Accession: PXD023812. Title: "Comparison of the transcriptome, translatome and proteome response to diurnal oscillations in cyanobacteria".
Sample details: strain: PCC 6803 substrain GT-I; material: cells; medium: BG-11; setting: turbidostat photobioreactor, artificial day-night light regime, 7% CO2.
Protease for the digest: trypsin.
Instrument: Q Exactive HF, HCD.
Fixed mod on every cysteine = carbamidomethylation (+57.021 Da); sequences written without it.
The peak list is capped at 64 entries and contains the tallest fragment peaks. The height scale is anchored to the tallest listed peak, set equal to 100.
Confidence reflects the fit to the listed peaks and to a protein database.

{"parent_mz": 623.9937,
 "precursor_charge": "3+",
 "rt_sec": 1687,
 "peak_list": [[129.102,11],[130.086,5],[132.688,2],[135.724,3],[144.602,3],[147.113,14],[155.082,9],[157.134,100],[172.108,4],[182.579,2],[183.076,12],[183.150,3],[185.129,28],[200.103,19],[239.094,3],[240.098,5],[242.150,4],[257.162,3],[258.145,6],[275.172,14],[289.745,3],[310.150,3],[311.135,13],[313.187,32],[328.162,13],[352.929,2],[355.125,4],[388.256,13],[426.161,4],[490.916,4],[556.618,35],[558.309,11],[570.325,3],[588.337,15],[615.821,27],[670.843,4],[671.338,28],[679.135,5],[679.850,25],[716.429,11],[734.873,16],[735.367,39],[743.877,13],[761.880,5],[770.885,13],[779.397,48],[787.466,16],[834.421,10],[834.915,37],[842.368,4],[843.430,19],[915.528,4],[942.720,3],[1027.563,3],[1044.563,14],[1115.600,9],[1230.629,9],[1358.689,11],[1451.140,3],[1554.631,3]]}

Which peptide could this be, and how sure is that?
AIQAQQDAEQAKAELQK
Match confidence: very high

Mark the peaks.
y1-H2O (129.102); y1-NH3 (130.086); y1 (147.113); a2 (157.134); QA-CO internal (172.108); b2 (185.129); QA internal (200.103); IQ internal (242.150); y2-H2O (257.162); y2-NH3 (258.145); y2 (275.172); b3 (313.187); QAQ internal (328.162); y3 (388.256); y10(2+) (558.309); y5-H2O (570.325); y5 (588.337); y11(2+) (615.821); y12-H2O(2+) (670.843); y12-NH3(2+) (671.338); y12(2+) (679.850); y6 (716.429); y13-H2O(2+) (734.873); y13-NH3(2+) (735.367); y13(2+) (743.877); y14-NH3(2+) (770.885); y14(2+) (779.397); y7 (787.466); y15-H2O(2+) (834.421); y15-NH3(2+) (834.915); y15(2+) (843.430); y8 (915.528); y9 (1044.563); y10 (1115.600); y11 (1230.629); y12 (1358.689)